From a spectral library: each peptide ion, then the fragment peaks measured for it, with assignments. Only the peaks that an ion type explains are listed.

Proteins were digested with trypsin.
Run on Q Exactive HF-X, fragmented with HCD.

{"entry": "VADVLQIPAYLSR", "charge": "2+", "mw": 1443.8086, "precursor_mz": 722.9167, "peak_list": [[136.08, 12, "immonium Y"], [143.12, 100, "a2"], [171.12, 10, "b2"], [175.12, 21, "y1"], [286.14, 40, "b3"], [357.22, 12, "a4"], [385.21, 14, "b4"], [498.30, 12, "b5"], [706.40, 58, "y6"], [818.49, 21, "b8-H2O"], [819.49, 24, "y7"], [947.54, 32, "y8"], [1060.63, 23, "y9"]]}
Certainty: probable